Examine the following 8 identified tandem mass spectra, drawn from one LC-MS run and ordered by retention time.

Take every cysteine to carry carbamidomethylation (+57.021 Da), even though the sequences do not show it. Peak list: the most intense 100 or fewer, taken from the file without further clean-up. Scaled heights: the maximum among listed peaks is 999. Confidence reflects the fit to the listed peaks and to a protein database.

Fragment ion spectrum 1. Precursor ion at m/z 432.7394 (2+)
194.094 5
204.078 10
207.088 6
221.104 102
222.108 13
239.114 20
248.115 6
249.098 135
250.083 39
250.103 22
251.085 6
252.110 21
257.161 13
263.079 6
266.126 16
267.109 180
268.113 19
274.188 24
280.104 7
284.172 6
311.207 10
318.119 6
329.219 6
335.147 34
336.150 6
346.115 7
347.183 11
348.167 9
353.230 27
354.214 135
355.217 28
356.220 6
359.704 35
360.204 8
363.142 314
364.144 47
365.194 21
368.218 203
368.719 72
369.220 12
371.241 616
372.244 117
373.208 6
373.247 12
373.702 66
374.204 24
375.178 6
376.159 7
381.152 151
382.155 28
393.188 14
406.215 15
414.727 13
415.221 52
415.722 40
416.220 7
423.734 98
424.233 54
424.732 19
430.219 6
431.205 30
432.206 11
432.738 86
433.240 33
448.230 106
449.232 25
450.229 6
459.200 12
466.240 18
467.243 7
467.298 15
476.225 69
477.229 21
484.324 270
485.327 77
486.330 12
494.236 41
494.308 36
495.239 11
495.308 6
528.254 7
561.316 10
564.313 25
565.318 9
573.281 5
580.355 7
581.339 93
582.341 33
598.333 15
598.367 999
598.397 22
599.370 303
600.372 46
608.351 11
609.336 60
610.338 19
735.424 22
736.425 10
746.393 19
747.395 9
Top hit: EHNIPVR
Certainty: very strong, 99%
Lower-ranked matches: -
Modifications: none
Annotation: 274.188 is y2; 371.241 is y3; 484.324 is y4; 598.367 is y5; 735.424 is y6; 368.218 is y6^2; 267.109 is b2; 381.152 is b3; 494.236 is b4; 257.161 is y2-NH3; 353.230 is y3-H2O; 354.214 is y3-NH3; 467.298 is y4-NH3; 581.339 is y5-NH3; 359.704 is y6-NH3^2; 249.098 is b2-H2O; 363.142 is b3-H2O; 476.225 is b4-H2O; 573.281 is b5-H2O; 239.114 is a2; 466.240 is a4; 423.734 is precursor-H2O^2; 432.738 is precursor^2; 252.110 is internal HN; 365.194 is internal HNI; 250.103 is b2-H2O 13C; 268.113 is b2 13C; 355.217 is y3-NH3 13C; 356.220 is y3-NH3 13C2; 360.204 is y6-NH3^2 13C; 364.144 is b3-H2O 13C; 368.719 is y6^2 13C; 369.220 is y6^2 13C2; 372.244 is y3 13C; 373.247 is y3 13C2; 382.155 is b3 13C; 424.233 is precursor-H2O^2 13C; 424.732 is precursor-H2O^2 13C2; 433.240 is precursor^2 13C; 467.243 is a4 13C; 477.229 is b4-H2O 13C; 485.327 is y4 13C; 486.330 is y4 13C2; 495.239 is b4 13C; 582.341 is y5-NH3 13C; 599.370 is y5 13C; 600.372 is y5 13C2; 736.425 is y6 13C

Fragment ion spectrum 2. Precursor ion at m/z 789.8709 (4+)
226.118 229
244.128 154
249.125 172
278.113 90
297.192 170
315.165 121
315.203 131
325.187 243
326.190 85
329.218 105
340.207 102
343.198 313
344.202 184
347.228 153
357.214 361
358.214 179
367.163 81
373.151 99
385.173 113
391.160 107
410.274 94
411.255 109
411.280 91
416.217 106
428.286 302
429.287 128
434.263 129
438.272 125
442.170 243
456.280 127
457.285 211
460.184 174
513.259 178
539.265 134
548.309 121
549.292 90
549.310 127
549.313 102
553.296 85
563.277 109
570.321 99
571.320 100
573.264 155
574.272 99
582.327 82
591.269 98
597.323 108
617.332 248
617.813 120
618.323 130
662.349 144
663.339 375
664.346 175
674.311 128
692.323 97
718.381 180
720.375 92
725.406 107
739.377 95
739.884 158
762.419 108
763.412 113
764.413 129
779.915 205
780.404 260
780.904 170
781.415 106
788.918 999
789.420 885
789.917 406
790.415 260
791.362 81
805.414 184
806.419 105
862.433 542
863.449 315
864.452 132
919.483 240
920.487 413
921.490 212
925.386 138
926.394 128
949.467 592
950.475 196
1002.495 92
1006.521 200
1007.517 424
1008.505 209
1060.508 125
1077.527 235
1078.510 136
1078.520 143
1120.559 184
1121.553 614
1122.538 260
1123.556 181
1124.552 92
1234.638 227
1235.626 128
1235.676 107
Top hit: EFNSITCENEMKPDATLVQSGSTNTNIR
Certainty: strong, 90%
Lower-ranked matches: -
Modifications: only the fixed ones
Annotation: 617.332 is y5; 718.381 is y6; 805.414 is y7; 862.433 is y8; 949.467 is y9; 1077.527 is y10; 539.265 is y10^2; 391.160 is b3; 591.269 is b5; 692.323 is b6; 1060.508 is y10-NH3; 373.151 is b3-H2O; 460.184 is b4-H2O; 573.264 is b5-H2O; 674.311 is b6-H2O; 925.386 is b16-H2O^2; 249.125 is a2; 563.277 is a5; 315.165 is internal NSI; 385.173 is internal PDAT; 597.323 is internal PDATLV; 574.272 is b5-H2O 13C; 806.419 is y7 13C; 950.475 is y9 13C; 1078.520 is y10 13C
Probably co-isolated: VGSVLNSGTVNNSSIK [z=2] - 244.128 is b3; 343.198 is b4; 347.228 is y3; 456.280 is b5; 570.321 is b6; 662.349 is y6; 919.483 is y9; 1120.559 is y11

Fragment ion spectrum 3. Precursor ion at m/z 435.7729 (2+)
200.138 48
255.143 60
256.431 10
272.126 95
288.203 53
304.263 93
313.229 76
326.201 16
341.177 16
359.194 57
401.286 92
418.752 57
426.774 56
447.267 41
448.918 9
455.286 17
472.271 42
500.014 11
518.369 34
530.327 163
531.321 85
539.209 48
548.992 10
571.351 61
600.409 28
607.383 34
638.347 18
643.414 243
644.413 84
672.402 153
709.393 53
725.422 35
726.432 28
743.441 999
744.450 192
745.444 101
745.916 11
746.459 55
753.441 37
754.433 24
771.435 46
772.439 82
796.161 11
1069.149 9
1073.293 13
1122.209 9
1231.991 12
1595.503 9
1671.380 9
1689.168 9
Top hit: NLLELIR
Certainty: strong, 95%
Lower-ranked matches: -
Modifications: none
Annotation: 288.203 is y2; 401.286 is y3; 530.327 is y4; 643.414 is y5; 200.138 is a2; 313.229 is a3; 426.774 is precursor-H2O^2; 644.413 is y5 13C

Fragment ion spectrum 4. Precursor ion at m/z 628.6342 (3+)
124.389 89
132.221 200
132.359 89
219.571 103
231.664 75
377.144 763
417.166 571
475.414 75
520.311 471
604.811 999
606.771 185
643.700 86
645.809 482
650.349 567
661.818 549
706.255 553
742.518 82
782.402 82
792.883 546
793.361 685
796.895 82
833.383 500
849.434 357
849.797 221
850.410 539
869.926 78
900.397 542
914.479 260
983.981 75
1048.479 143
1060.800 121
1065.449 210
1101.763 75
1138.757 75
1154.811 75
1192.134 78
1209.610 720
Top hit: GEIDFNFFQHEPYLK
Certainty: strong, 90%
Lower-ranked matches: -
Modifications: none
Annotation: 520.311 is y4; 914.479 is y7; 604.811 is y9^2; 661.818 is y10^2; 792.883 is y12^2; 849.434 is y13^2

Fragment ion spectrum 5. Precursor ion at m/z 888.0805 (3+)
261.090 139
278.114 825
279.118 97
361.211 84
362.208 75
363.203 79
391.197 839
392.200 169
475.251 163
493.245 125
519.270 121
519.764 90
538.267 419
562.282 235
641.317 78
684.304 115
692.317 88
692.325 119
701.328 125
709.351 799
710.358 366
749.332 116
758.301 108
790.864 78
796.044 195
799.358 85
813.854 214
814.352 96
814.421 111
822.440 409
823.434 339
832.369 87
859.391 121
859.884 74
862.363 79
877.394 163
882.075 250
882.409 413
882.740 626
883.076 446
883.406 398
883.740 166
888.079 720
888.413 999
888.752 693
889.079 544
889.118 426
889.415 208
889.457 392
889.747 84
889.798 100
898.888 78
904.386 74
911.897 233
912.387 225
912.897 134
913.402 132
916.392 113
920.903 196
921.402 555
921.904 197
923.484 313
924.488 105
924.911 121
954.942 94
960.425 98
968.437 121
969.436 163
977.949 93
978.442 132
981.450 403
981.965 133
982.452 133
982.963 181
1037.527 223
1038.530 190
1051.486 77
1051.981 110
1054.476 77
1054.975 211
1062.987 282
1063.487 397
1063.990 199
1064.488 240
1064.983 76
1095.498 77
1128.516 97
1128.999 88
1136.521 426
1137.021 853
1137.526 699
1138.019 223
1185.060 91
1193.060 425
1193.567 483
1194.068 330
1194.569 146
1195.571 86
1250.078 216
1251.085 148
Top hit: YNIFYLMHGGGENENTIFSNDVK
Certainty: very strong, 99%
Lower-ranked matches: -
Modifications: none
Annotation: 361.211 is y3; 475.251 is y4; 562.282 is y5; 709.351 is y6; 822.440 is y7; 923.484 is y8; 1037.527 is y9; 519.270 is y9^2; 790.864 is y15^2; 859.391 is y16^2; 924.911 is y17^2; 981.450 is y18^2; 1062.987 is y19^2; 1136.521 is y20^2; 1193.060 is y21^2; 1250.078 is y22^2; 278.114 is b2; 391.197 is b3; 538.267 is b4; 701.328 is b5; 814.421 is b6; 920.903 is b16^2; 692.325 is y6-NH3; 916.392 is y17-NH3^2; 1054.476 is y19-NH3^2; 261.090 is b2-NH3; 684.304 is b5-NH3; 911.897 is b16-H2O^2; 912.387 is b16-NH3^2; 968.437 is b17-H2O^2; 363.203 is a3; 882.075 is precursor-H2O^3; 888.079 is precursor^3; 362.208 is internal TIF; 279.118 is b2 13C; 392.200 is b3 13C; 710.358 is y6 13C; 882.409 is precursor-H2O^3 13C; 882.740 is precursor-H2O^3 13C2; 883.076 is precursor-H2O^3 13C3; 888.413 is precursor^3 13C; 888.752 is precursor^3 13C2; 889.079 is precursor^3 13C3; 924.488 is y8 13C; 1038.530 is y9 13C; 1063.487 is y19^2 13C; 1063.990 is y19^2 13C2; 1064.488 is y19^2 13C3; 1137.021 is y20^2 13C; 1137.526 is y20^2 13C2; 1138.019 is y20^2 13C3; 1193.567 is y21^2 13C; 1194.068 is y21^2 13C2; 1194.569 is y21^2 13C3

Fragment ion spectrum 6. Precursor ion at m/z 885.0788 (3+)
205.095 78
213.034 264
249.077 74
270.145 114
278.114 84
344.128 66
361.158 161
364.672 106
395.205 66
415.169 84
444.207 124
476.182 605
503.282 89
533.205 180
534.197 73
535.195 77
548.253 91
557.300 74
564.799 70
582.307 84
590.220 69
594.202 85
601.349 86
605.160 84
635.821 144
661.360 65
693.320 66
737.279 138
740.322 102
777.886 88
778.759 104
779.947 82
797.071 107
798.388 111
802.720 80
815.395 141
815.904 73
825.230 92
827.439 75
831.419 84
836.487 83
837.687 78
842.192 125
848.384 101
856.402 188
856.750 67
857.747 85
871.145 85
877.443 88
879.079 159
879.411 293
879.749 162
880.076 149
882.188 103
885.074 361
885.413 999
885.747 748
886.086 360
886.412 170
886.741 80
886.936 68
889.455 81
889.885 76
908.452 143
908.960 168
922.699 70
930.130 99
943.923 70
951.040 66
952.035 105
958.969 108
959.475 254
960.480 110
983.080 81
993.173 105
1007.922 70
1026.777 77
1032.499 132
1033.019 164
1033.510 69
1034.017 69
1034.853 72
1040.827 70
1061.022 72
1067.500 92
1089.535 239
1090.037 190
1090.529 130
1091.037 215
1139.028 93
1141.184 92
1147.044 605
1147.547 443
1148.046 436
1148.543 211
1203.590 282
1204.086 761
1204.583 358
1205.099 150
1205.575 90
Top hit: SCIDGGFTSVMIDGSHLPFEENIK
Certainty: strong, 90%
Lower-ranked matches: -
Modifications: only the fixed ones
Annotation: 503.282 is y4; 635.821 is y11^2; 815.395 is y14^2; 908.452 is y16^2; 958.969 is y17^2; 1032.499 is y18^2; 1061.022 is y19^2; 1089.535 is y20^2; 1147.044 is y21^2; 1203.590 is y22^2; 361.158 is b3; 476.182 is b4; 533.205 is b5; 590.220 is b6; 737.279 is b7; 879.079 is precursor-H2O^3; 879.411 is precursor-NH3^3; 885.074 is precursor^3; 395.205 is internal GSHL; 879.749 is precursor-NH3^3 13C; 880.076 is precursor-NH3^3 13C2; 885.413 is precursor^3 13C; 885.747 is precursor^3 13C2; 886.086 is precursor^3 13C3; 908.960 is y16^2 13C; 1090.037 is y20^2 13C; 1090.529 is y20^2 13C2; 1091.037 is y20^2 13C3; 1147.547 is y21^2 13C; 1148.046 is y21^2 13C2; 1148.543 is y21^2 13C3; 1204.086 is y22^2 13C; 1204.583 is y22^2 13C2

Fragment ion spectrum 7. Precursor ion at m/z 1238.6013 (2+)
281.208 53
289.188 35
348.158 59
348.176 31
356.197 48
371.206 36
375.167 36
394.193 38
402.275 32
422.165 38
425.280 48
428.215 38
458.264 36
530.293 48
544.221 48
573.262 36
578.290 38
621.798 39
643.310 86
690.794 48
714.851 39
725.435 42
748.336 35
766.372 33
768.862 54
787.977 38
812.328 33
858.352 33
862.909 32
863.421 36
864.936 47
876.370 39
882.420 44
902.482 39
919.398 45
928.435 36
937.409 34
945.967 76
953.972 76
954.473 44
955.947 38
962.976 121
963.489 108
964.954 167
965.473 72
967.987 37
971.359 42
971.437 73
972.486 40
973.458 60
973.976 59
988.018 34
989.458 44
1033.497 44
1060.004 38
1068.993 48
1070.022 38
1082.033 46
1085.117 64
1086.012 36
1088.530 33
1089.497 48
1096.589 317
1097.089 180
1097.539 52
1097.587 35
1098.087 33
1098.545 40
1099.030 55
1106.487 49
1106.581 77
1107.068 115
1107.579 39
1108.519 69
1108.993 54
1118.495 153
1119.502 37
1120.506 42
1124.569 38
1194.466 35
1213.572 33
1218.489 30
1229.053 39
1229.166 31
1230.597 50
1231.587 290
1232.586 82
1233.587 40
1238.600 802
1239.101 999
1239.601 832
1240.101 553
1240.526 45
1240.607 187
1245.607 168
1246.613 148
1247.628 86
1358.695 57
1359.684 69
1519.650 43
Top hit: LFGQEDDALEIPMDEAAQTLAAK
Certainty: strong, 90%
Lower-ranked matches: -
Modifications: none
Annotation: 289.188 is y3; 402.275 is y4; 902.482 is y9; 1245.607 is y12; 1358.695 is y13; 1108.519 is y21^2; 876.370 is b8; 989.458 is b9; 1118.495 is b10; 1231.587 is b11; 858.352 is b8-H2O; 971.437 is b9-H2O; 1213.572 is b11-H2O; 1238.600 is precursor^2; 1119.502 is b10 13C; 1120.506 is b10 13C2; 1232.586 is b11 13C; 1233.587 is b11 13C2; 1239.101 is precursor^2 13C; 1239.601 is precursor^2 13C2; 1240.101 is precursor^2 13C3; 1246.613 is y12 13C

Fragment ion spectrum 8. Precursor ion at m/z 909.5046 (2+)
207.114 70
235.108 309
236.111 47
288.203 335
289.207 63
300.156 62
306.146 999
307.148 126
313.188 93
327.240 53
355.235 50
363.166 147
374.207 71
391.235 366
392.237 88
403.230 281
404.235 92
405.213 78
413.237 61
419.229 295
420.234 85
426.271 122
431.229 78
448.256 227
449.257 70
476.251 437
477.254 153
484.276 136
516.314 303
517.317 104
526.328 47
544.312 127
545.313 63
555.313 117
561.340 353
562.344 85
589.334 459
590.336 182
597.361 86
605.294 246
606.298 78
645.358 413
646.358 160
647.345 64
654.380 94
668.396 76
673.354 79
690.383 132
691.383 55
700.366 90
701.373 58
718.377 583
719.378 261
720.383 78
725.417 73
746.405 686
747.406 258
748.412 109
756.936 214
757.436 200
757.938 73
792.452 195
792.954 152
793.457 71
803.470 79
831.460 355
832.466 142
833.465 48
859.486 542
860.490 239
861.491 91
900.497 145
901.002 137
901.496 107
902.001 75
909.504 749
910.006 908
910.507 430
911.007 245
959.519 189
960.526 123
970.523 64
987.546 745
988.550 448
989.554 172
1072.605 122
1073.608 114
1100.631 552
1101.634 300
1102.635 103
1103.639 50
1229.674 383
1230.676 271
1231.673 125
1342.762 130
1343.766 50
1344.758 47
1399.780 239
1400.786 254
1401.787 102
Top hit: YAALGLEIQLTELDIR
Certainty: very strong, 99%
Lower-ranked matches: -
Modifications: none
Annotation: 288.203 is y2; 403.230 is y3; 516.314 is y4; 645.358 is y5; 746.405 is y6; 859.486 is y7; 987.546 is y8; 1100.631 is y9; 1229.674 is y10; 1342.762 is y11; 1399.780 is y12; 756.936 is y13^2; 792.452 is y14^2; 235.108 is b2; 306.146 is b3; 419.229 is b4; 476.251 is b5; 589.334 is b6; 718.377 is b7; 831.460 is b8; 959.519 is b9; 1072.605 is b10; 970.523 is y8-NH3; 700.366 is b7-H2O; 207.114 is a2; 391.235 is a4; 448.256 is a5; 561.340 is a6; 690.383 is a7; 803.470 is a8; 900.497 is precursor-H2O^2; 909.504 is precursor^2; 300.156 is internal GLE; 313.188 is internal AALG; 355.235 is internal IQL; 413.237 is internal LGLE; 484.276 is internal LEIQ; 236.111 is b2 13C; 289.207 is y2 13C; 307.148 is b3 13C; 392.237 is a4 13C; 404.235 is y3 13C; 420.234 is b4 13C; 449.257 is a5 13C; 477.254 is b5 13C; 517.317 is y4 13C; 562.344 is a6 13C; 590.336 is b6 13C; 646.358 is y5 13C; 691.383 is a7 13C; 701.373 is b7-H2O 13C; 719.378 is b7 13C; 720.383 is b7 13C2; 747.406 is y6 13C; 748.412 is y6 13C2; 757.436 is y13^2 13C; 757.938 is y13^2 13C2; 792.954 is y14^2 13C; 793.457 is y14^2 13C2; 832.466 is b8 13C; 833.465 is b8 13C2; 860.490 is y7 13C; 861.491 is y7 13C2; 901.002 is precursor-H2O^2 13C; 901.496 is precursor-H2O^2 13C2; 902.001 is precursor-H2O^2 13C3; 910.006 is precursor^2 13C; 910.507 is precursor^2 13C2; 911.007 is precursor^2 13C3; 960.526 is b9 13C; 988.550 is y8 13C; 989.554 is y8 13C2; 1073.608 is b10 13C; 1101.634 is y9 13C; 1102.635 is y9 13C2; 1103.639 is y9 13C3; 1230.676 is y10 13C; 1231.673 is y10 13C2; 1343.766 is y11 13C; 1344.758 is y11 13C2; 1400.786 is y12 13C; 1401.787 is y12 13C2

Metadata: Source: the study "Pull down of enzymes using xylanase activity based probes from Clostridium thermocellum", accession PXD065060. This one is from Acetivibrio thermocellus DSM 2360. Conditions of this sample: strain: DSM 2360; material: secretome; medium: MTC medium with cellobiose. The enzyme used for digestion was trypsin. Instrument used: timsTOF HT.